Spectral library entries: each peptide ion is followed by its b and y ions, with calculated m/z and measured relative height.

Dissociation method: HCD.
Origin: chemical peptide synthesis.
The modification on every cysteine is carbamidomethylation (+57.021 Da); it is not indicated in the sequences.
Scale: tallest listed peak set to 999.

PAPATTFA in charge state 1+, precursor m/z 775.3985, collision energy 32
169.097 529 b2, 237.123 170 y2, 266.150 180 b3, 337.187 330 b4, 438.235 100 b5, 539.282 120 b6, 607.309 999 y6, 678.346 90 y7, 686.351 80 b7

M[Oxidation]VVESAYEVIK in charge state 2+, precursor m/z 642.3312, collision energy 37
147.113 410 y1, 247.111 999 b2, 260.197 460 y2, 346.180 729 b3, 359.265 370 y3, 475.222 40 b4, 488.308 260 y4, 633.291 50 b6, 722.408 130 y6, 796.355 10 b7,
809.440 310 y7, 938.483 320 y8, 1037.551 330 y9, 1136.620 30 y10

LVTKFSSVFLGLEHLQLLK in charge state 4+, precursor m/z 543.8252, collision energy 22
147.113 10 y1, 213.160 140 b2, 382.221 10 b7++, 388.576 40 y10+++, 431.755 40 b8++, 437.599 190 y11+++, 470.622 30 y12+++, 497.308 30 y8++, 499.633 10 y13+++, 505.289 40 b9++,
525.819 440 y9++, 561.832 40 b10++, 582.361 310 y10++, 590.342 10 b11++, 620.365 30 y16+++, 654.047 999 y17+++, 655.895 559 y11++, 687.070 220 y18+++, 705.429 30 y12++, 751.482 20 y6,
763.435 130 b7, 792.461 20 y14++, 862.503 130 b8, 865.996 80 y15++, 880.525 10 y7, 1009.572 90 b9

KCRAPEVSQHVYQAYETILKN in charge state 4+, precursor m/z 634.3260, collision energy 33
133.061 240 y1, 261.156 685 y2, 371.687 55 b6++, 374.240 333 y3, 398.533 592 b10+++, 421.221 74 b7++, 431.556 296 b11+++, 464.737 37 b8++, 485.910 240 b12+++, 487.324 92 y4,
516.271 19 b4, 528.596 592 b13+++, 528.766 388 b9++, 552.275 444 b14+++, 588.372 203 y5, 597.296 999 b10++, 606.630 37 b15+++, 646.830 444 b11++, 649.644 92 b16+++, 683.327 74 b17+++,
717.414 130 y6, 728.362 259 b12++, 742.366 37 b6, 792.391 278 b13++, 827.910 555 b14++, 841.435 37 b7, 880.477 92 y7, 909.441 148 b15++, 928.467 19 b8, 951.515 92 y8,
973.963 130 b16++, 1024.486 148 b17++, 1056.526 55 b9, 1079.573 37 y9, 1081.028 37 b18++, 1242.636 19 y10

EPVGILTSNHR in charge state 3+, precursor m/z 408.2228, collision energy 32
175.119 210 y1, 213.614 10 y3++, 257.130 50 y4++, 307.654 230 y5++, 312.178 110 y2, 364.196 380 y6++, 420.738 50 y7++, 426.221 200 y3, 449.249 180 y8++, 498.783 40 y9++,
513.253 639 y4, 614.300 999 y5, 727.385 749 y6, 840.469 20 y7, 897.490 90 y8

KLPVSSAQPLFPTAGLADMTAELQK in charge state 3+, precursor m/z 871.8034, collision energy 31
147.113 180 y1, 242.186 110 b2, 275.171 180 y2, 342.208 50 b7++, 388.255 250 y3, 406.237 160 b8++, 438.307 60 b4, 454.764 300 b9++, 511.306 180 b10++, 517.298 260 y4,
525.340 40 b5, 584.840 110 b11++, 588.335 260 y5, 612.372 50 b6, 683.409 200 b7, 689.383 250 y6, 723.369 390 y14++, 796.903 90 y15++, 811.467 999 b8, 820.423 290 y7,
897.493 40 b18++, 908.520 50 b9, 935.450 629 y8, 1006.487 809 y9, 1021.604 629 b10, 1119.571 200 y10, 1168.672 959 b11, 1176.593 639 y11, 1247.630 290 y12, 1348.678 170 y13,
1445.730 669 y14, 1592.799 120 y15

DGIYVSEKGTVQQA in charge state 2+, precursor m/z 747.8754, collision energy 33
173.056 60 b2, 218.114 260 y2, 286.140 999 b3, 346.172 90 y3, 445.241 30 y4, 449.203 270 b4, 548.271 70 b5, 575.293 70 b11++, 603.310 80 y6, 690.362 50 y13++,
703.352 40 b13++, 731.405 140 y7, 860.447 50 y8, 947.479 330 y9, 949.463 30 b9, 1046.548 150 y10, 1050.510 40 b10, 1149.579 80 b11, 1209.611 90 y11, 1277.637 30 b12

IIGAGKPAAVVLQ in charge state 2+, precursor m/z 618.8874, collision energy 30
147.076 999 y1, 227.175 250 b2, 260.160 749 y2, 284.197 70 b3, 355.234 40 b4, 359.229 50 y3, 390.242 20 b9++, 412.255 20 b5, 439.777 120 b10++, 489.311 60 b11++,
540.350 110 b6, 697.424 60 y7, 708.440 20 b8, 779.477 130 b9, 878.546 460 b10, 882.541 40 y9, 953.578 20 y10, 977.614 569 b11, 1010.599 310 y11, 1090.698 150 b12,
1123.683 20 y12

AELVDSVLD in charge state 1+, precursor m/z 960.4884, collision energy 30
201.087 559 b2, 247.129 120 y2, 314.171 999 b3, 413.239 290 b4, 528.266 120 b5, 615.298 260 b6, 714.367 60 b7, 827.451 10 b8

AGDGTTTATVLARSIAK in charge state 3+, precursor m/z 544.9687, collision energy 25
129.066 370 b2, 147.113 70 y1, 218.150 50 y2, 244.093 260 b3, 301.114 80 b4, 379.748 20 y7++, 402.162 70 b5, 429.282 10 y8++, 479.806 50 y9++, 565.848 370 y11++,
616.372 959 y12++, 645.404 30 y6, 666.896 430 y13++, 695.407 909 y14++, 752.920 999 y15++, 758.488 50 y7, 781.431 789 y16++, 857.557 20 y8, 958.604 30 y9, 1029.641 20 y10

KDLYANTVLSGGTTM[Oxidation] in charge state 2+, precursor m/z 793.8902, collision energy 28
166.053 999 y1, 244.129 50 b2, 267.101 569 y2, 357.213 70 b3, 368.149 110 y3, 482.192 100 y5, 520.277 90 b4, 569.224 210 y6, 591.314 150 b5, 682.308 290 y7,
806.404 80 b7, 905.473 260 b8, 1018.557 340 b9, 1320.679 120 b13, 1421.727 120 b14